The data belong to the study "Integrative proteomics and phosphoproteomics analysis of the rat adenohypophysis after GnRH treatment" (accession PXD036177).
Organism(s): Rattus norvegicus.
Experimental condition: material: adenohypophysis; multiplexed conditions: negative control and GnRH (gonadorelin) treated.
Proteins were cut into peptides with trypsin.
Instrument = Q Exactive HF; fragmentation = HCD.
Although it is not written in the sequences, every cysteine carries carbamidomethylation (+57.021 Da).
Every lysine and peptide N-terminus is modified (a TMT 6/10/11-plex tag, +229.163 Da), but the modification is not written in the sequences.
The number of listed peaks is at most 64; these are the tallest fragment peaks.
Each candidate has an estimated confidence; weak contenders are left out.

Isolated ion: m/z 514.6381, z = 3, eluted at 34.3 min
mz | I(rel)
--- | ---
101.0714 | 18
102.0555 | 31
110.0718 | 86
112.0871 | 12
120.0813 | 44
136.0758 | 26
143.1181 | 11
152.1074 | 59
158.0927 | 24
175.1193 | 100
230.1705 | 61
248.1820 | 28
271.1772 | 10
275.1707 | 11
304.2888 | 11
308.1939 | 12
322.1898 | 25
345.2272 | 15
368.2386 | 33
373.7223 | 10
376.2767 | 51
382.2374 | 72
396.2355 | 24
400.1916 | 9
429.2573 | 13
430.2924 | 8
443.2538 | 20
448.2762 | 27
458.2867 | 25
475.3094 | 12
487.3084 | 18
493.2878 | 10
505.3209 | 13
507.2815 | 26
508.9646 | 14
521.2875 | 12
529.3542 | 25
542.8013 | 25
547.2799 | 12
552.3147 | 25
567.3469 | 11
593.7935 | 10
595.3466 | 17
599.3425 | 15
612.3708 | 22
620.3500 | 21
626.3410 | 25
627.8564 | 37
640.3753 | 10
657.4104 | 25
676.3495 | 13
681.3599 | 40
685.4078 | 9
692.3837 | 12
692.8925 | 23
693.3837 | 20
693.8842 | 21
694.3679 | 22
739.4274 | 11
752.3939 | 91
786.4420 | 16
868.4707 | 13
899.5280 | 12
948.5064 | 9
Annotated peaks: 175.1193 (y1 +R) | 345.2272 (y3 +GI) | 529.3542 (y5 +AL) | 657.4104 (y6 +Q) | 786.4420 (y7 +E) | 899.5280 (y8 +L) | 322.1898 (b3²⁺ +RQE) | 443.2538 (b5²⁺ +LE) | 507.2815 (b6²⁺ +Q) | 542.8013 (b7²⁺ +A) | 599.3425 (b8²⁺ +L) | 627.8564 (b9²⁺ +G) | 158.0927 (y1-NH3) | 271.1772 (y2-NH3) | 640.3753 (y6-NH3) | 626.3410 (b3-NH3) | 739.4274 (b4-NH3) | 868.4707 (b5-NH3) | 508.9646 (precursor-NH3³⁺) | 101.0714 (imm(Q)) | 102.0555 (imm(E)) | 112.0871 (imm(R-NH3)) | 230.1705 (tag ion)
Plausible peptides:
#1 RQELEQALGIR	near certain, 99%
PTMs: only the fixed ones
Theoretical neutral mass: 1540.8888 Da
Error: +2.4 ppm
Share of listed intensity explained: 36%
Bond coverage: 8 of 10
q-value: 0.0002
Protein's organism: Rattus norvegicus
Measured neutral mass: 1540.892 Da
Order taken from the database: R1-E3